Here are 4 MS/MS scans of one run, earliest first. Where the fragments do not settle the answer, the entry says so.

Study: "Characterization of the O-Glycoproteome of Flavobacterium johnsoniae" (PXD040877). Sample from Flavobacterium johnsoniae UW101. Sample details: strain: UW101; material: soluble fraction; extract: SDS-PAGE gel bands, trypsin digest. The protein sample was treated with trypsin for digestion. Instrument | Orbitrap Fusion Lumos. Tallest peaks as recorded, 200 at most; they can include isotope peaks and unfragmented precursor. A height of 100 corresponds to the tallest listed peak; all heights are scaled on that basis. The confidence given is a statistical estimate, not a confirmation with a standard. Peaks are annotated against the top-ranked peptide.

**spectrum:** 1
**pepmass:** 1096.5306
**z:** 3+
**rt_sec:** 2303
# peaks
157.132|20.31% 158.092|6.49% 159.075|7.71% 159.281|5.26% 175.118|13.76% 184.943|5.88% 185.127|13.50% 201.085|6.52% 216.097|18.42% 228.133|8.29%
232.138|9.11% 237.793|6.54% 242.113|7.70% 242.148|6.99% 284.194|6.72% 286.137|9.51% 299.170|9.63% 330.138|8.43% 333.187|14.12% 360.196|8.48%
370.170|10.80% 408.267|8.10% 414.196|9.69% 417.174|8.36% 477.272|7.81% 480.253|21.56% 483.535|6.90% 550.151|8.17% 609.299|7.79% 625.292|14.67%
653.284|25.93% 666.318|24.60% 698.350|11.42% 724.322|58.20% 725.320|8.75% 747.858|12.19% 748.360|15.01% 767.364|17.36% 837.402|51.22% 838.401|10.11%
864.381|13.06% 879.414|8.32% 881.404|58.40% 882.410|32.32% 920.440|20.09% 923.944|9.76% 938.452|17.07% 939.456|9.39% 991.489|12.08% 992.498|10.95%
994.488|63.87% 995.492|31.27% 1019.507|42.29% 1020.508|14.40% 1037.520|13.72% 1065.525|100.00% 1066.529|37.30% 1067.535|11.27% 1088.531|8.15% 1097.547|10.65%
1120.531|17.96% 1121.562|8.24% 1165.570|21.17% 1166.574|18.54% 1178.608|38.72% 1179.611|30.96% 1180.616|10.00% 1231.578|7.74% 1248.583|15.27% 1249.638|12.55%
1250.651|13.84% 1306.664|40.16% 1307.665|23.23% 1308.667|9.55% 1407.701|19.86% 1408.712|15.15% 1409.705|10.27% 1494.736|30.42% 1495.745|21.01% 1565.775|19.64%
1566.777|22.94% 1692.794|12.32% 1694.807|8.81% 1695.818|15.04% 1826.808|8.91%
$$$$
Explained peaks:
mz,ion
175.118,y_1 +R
232.138,y_2 +G
333.187,y_3 +T
480.253,y_4 +F
609.299,y_5 +E
666.318,y_6 +G
767.364,y_7 +T
881.404,y_8 +N
994.488,y_9 +I
1065.525,y_10 +A
1178.608,y_11 +L
1249.638,y_12 +A
1306.664,y_13 +G
1407.701,y_14 +T
1565.775,y_16 +AS
1694.807,y_17 +E
159.075,b_2 +SA
653.284,b_6
724.322,b_7 +A
837.402,b_8 +I
938.452,b_9 +T
1037.520,b_10 +V
1165.570,b_11 +Q
747.858,b_15^2+
158.092,y_1-NH3
864.381,y_8-NH3
920.440,b_9-H2O
1019.507,b_10-H2O
625.292,a_6
157.132,int AI-CO
185.127,int AI
201.085,int EA
216.097,int QS
228.133,int VQ
242.148,int GAL
286.137,int GVE
299.170,int AIN
330.138,int SGQG
414.196,int QGVE
725.320,b_7 13C
748.360,b_15^2+ 13C
838.401,b_8 13C
882.410,y_8 13C
939.456,b_9 13C
995.492,y_9 13C
1020.508,b_10-H2O 13C
1066.529,y_10 13C
1067.535,y_10 13C2
1166.574,b_11 13C
1179.611,y_11 13C
1180.616,y_11 13C2
1250.651,y_12 13C
1307.665,y_13 13C
1308.667,y_13 13C2
1408.712,y_14 13C
1409.705,y_14 13C2
1566.777,y_16 13C
1695.818,y_17 13C
Possible peptides:
1. SADELHAITVQSGQGVEASTGALAINTGEFTGR: 99%
Theoretical neutral mass: 3286.6066 Da
Precursor mass error: -11.1 ppm
Measured neutral mass: 3286.570 Da
Termini: one end was not made by the enzyme

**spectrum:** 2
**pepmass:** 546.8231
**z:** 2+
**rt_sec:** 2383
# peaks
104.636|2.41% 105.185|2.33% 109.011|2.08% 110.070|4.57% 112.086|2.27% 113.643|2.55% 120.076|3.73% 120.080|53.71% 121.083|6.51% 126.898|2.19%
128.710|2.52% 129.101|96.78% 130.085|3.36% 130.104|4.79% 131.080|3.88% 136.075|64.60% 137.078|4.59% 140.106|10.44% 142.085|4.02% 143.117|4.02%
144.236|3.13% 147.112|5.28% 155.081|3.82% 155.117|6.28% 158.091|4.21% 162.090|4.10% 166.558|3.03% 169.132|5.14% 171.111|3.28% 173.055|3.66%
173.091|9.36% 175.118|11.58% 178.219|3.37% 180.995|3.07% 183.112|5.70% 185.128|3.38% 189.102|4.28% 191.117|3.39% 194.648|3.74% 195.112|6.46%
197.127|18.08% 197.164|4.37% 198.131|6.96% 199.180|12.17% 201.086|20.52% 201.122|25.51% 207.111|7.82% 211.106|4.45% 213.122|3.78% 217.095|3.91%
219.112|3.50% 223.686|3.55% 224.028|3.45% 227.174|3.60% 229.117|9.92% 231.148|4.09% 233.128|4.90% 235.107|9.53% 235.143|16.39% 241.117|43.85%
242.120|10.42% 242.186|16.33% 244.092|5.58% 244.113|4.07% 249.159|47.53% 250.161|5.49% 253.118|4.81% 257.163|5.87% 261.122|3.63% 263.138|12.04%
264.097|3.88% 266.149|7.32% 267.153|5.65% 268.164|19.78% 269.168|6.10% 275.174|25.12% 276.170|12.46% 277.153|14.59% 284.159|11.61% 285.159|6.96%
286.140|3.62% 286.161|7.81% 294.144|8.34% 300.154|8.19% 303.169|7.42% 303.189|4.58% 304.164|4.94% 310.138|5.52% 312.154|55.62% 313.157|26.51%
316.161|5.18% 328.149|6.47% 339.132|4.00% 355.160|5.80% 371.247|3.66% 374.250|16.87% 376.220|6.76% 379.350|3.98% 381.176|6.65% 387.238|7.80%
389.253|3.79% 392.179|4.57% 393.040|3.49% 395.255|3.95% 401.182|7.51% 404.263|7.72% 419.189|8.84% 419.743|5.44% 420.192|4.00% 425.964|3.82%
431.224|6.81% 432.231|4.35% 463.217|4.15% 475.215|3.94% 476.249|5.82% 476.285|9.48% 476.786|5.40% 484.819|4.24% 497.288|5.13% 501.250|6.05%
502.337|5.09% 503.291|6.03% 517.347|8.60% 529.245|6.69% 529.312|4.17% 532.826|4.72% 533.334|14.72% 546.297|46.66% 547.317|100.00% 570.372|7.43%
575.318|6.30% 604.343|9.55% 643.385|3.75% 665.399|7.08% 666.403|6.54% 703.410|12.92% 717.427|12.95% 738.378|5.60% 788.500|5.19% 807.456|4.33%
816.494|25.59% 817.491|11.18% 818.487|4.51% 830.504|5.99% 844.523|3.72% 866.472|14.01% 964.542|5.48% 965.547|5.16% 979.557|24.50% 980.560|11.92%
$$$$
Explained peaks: no assignments
Possible peptides: not identified
Measured neutral mass: 1091.632 Da

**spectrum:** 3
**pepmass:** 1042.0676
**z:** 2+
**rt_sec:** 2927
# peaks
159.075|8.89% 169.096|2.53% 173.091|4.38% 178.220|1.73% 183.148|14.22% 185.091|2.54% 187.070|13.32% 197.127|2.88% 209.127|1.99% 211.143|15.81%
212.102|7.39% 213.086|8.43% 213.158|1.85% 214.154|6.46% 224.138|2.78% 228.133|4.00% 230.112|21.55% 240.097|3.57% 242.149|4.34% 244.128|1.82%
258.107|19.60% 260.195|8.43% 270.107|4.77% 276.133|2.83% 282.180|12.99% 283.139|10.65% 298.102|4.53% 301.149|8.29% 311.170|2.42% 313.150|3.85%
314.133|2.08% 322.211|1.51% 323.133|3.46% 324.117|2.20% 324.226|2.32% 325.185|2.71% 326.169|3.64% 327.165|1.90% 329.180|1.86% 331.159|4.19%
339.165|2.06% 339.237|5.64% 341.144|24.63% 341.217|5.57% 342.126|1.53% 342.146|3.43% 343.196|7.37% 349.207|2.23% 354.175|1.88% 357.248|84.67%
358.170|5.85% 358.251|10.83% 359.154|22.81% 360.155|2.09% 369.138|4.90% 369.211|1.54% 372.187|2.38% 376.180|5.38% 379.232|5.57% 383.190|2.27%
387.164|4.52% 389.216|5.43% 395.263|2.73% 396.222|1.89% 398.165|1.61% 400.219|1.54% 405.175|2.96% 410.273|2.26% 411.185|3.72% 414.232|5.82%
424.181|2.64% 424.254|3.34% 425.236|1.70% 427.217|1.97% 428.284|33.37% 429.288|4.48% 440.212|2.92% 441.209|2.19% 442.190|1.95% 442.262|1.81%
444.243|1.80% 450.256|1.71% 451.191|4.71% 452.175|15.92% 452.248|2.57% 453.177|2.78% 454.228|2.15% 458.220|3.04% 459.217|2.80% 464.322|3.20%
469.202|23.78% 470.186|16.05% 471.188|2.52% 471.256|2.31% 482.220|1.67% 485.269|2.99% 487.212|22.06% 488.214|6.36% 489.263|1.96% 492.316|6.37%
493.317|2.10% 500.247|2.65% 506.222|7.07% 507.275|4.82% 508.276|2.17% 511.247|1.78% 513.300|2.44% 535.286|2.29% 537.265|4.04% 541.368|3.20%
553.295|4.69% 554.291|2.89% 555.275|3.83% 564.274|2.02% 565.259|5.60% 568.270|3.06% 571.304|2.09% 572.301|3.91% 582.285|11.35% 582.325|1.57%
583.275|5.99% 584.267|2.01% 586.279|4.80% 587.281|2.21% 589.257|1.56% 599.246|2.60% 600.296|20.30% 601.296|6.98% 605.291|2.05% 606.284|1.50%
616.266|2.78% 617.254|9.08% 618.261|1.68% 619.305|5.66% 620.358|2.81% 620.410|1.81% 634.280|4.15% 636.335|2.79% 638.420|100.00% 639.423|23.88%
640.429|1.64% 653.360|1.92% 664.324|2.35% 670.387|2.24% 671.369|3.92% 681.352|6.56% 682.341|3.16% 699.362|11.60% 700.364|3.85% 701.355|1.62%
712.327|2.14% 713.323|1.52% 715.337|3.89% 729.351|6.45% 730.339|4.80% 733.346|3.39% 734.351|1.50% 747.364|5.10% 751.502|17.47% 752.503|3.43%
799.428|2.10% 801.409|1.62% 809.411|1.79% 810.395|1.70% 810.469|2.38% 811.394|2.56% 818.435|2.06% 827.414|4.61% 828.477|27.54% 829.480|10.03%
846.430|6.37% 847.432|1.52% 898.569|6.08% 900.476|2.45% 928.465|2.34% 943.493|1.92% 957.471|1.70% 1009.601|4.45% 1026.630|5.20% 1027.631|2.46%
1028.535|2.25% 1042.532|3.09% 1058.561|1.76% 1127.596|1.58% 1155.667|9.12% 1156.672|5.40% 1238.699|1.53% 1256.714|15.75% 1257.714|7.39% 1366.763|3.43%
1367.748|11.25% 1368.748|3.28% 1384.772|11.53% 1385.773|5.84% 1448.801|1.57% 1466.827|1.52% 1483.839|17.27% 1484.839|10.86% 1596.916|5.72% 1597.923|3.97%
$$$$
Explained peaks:
mz,ion
260.195,y_2 +LK
357.248,y_3 +P
428.284,y_4 +A
541.368,y_5 +L
638.420,y_6 +P
751.502,y_7 +L
898.569,y_8 +F
1026.630,y_9 +Q
1155.667,y_10 +E
1256.714,y_11 +T
1384.772,y_12 +Q
1483.839,y_13 +V
1596.916,y_14 +I
187.070,b_2 +N(+0.98)A
258.107,b_3 +A
359.154,b_4 +T
487.212,b_5 +Q
600.296,b_6 +I
699.362,b_7 +V
827.414,b_8 +Q
928.465,b_9 +T
339.237,y_3-H2O
410.273,y_4-H2O
1009.601,y_9-NH3
1238.699,y_11-H2O
1366.763,y_12-H2O
1367.748,y_12-NH3
1466.827,y_13-NH3
240.097,b_3-H2O
341.144,b_4-H2O
342.126,b_4-NH3
469.202,b_5-H2O
470.186,b_5-NH3
582.285,b_6-H2O
583.275,b_6-NH3
681.352,b_7-H2O
682.341,b_7-NH3
809.411,b_8-H2O
810.395,b_8-NH3
159.075,a_2
230.112,a_3
331.159,a_4
459.217,a_5
572.301,a_6
671.369,a_7
799.428,a_8
900.476,a_9
169.096,int AP
173.091,int AT
183.148,int LP-CO
211.143,int LP
213.158,int IV
214.154,int QI-CO
228.133,int VQ
242.149,int QI
244.128,int AAT
276.133,int QF
282.180,int PLA
283.139,int ATQ-H2O
301.149,int ATQ
311.170,int VQT-H2O
324.226,int LPL
325.185,int TQI-H2O
329.180,int VQT
341.217,int QIV
343.196,int TQI
372.187,int AATQ
379.232,int PLAP
387.164,int EQF-H2O
389.216,int QFL
395.263,int LPLA
405.175,int EQF
414.232,int ATQI
442.262,int TQIV
458.220,int VQTE
492.316,int PLAPL
506.222,int TEQF
342.146,b_4-H2O 13C
358.251,y_3 13C
360.155,b_4 13C
429.288,y_4 13C
471.188,b_5-NH3 13C
488.214,b_5 13C
493.317,int PLAPL 13C
601.296,b_6 13C
639.423,y_6 13C
640.429,y_6 13C2
700.364,b_7 13C
752.503,y_7 13C
1027.631,y_9 13C
1156.672,y_10 13C
1257.714,y_11 13C
1368.748,y_12-NH3 13C
1385.773,y_12 13C
1484.839,y_13 13C
1597.923,y_14 13C
Possible peptides:
1. N(+0.98)AATQIVQTEQFLPLAPLK: 98%
Theoretical neutral mass: 2082.1361 Da
Precursor mass error: -7.4 ppm
Measured neutral mass: 2082.121 Da

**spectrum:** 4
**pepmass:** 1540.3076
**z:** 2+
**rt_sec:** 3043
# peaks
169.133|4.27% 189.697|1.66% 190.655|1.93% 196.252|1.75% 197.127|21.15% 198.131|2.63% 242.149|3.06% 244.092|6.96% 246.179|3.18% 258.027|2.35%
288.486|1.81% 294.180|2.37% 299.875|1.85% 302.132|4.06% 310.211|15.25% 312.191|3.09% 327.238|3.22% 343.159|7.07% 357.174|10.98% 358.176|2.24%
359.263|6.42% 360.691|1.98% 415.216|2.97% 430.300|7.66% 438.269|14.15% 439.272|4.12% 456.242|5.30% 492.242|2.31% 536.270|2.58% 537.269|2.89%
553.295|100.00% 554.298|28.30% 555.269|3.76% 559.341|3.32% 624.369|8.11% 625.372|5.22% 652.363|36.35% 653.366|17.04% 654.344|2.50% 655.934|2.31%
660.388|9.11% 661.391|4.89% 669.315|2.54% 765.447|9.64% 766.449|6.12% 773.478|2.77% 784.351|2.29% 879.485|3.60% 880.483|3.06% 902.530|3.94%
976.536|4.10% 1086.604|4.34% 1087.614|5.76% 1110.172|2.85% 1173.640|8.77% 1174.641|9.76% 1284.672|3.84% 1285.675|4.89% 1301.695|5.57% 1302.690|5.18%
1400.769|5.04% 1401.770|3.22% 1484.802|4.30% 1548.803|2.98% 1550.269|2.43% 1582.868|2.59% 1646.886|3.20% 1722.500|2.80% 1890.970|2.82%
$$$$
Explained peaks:
mz,ion
246.179,y_2 +VK
359.263,y_3 +I
430.300,y_4 +A
559.341,y_5 +E
660.388,y_6 +T
773.478,y_7 +I
1086.604,y_10 +GQQ
1173.640,y_11 +S
1301.695,y_12 +Q
1400.769,y_13 +V
197.127,b_2 +(+26.02)-VA
310.211,b_3 +L
438.269,b_4 +Q
553.295,b_5 +D
652.363,b_6 +V
765.447,b_7 +I
879.485,b_8 +N
976.536,b_9 +P
1284.672,y_12-NH3
1582.868,y_15-CH4SO
536.270,b_5-NH3
169.133,a_2
624.369,a_6
242.149,int LQ
244.092,int QD
294.180,int PLT-H2O
302.132,int TEA
312.191,int PLT
343.159,int QDV
357.174,int LQD
415.216,int ITEA
456.242,int LQDV
654.344,int PLTNEV
198.131,b_2 13C
358.176,int LQD 13C
439.272,b_4 13C
554.298,b_5 13C
625.372,a_6 13C
653.366,b_6 13C
661.391,y_6 13C
766.449,b_7 13C
880.483,b_8 13C
1087.614,y_10 13C
1174.641,y_11 13C
1285.675,y_12-NH3 13C
1302.690,y_12 13C
1401.770,y_13 13C
Possible peptides:
1. (+26.02)-VALQDVINPLTNEVM(+15.99)VQSGQQITEAIVK: 90%
Theoretical neutral mass: 3078.6271 Da
Precursor mass error: -8.6 ppm
Measured neutral mass: 3078.601 Da